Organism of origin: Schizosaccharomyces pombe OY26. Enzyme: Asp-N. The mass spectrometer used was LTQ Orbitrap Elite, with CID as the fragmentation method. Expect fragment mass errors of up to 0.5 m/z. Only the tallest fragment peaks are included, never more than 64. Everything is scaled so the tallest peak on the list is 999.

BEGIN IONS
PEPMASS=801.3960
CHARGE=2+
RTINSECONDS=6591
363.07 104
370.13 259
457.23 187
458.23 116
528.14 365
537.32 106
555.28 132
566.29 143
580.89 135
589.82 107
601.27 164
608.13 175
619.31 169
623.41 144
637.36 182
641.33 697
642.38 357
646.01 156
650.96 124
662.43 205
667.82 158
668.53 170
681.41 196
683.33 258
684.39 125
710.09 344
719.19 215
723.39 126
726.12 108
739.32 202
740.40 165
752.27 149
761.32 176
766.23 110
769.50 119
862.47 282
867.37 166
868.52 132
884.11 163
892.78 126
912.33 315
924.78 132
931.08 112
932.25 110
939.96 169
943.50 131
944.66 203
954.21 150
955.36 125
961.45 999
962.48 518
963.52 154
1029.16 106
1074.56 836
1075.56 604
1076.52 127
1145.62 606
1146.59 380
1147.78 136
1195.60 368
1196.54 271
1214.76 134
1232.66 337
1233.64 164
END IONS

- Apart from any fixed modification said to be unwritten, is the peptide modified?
  Negative.

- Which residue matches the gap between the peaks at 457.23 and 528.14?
  The difference is 70.91, which corresponds to alanine (A), residue mass 71.04.

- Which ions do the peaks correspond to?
  y3 = 370.13; y4 = 457.23; y5 = 528.14; y6 = 641.33; y7 = 740.40; y11 = 1195.60; y12 2+ = 662.43; b6 = 761.32; b7 = 862.47; b8 = 961.45; b9 = 1074.56; b10 = 1145.62; b11 = 1232.66; b8-H2O = 943.50; y6 isotope = 642.38; b8 isotope = 962.48; b9 isotope = 1075.56; b10 isotope = 1146.59; y11 isotope = 1196.54; b11 isotope = 1233.64

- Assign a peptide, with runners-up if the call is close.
  DYKPEQTVIASFGF
Confidence: 99%

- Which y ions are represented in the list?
  y3, y4, y5, y6, y7, y11 and y12.

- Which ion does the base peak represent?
  The ion b8 gives the peak at m/z 961.45; it corresponds to the first 8 residues (DYKPEQTV), charge 1+.

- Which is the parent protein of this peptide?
  Uncharacterized carboxypeptidase C24C9.08 (SPAC24C9.08, O13968), residues 251 to 264.

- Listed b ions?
  b6, b7, b8, b9, b10 and b11.